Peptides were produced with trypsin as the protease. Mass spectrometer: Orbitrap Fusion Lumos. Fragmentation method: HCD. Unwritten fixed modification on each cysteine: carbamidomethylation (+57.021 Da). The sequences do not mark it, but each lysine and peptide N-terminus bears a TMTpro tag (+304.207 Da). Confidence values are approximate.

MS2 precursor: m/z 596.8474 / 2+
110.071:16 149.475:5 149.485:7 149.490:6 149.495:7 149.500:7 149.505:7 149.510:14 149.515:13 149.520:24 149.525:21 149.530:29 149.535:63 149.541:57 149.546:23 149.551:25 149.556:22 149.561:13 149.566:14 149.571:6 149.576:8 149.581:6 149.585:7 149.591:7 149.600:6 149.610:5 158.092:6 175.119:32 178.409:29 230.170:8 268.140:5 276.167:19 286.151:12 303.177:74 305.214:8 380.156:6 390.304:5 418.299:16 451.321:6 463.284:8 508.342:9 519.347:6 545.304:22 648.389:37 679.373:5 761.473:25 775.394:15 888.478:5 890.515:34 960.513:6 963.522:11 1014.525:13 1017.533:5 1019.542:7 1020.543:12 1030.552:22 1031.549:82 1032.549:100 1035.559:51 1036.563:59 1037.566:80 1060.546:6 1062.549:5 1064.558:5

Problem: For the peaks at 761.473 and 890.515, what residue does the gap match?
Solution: Between the peaks lies a gap of 129.042, matching glutamate (E), for which the residue mass is 129.043.

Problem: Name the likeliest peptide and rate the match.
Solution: LTELEQR
Confidence: 99%
Also possible: none in contention

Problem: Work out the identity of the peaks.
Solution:
y1	175.119
y2	303.177
y4	545.304
y6	775.394
b1	418.299
b2	519.347
b3	648.389
b4	761.473
b5	890.515
y1-NH3	158.092
y2-NH3	286.151
a1	390.304
whole tag	305.214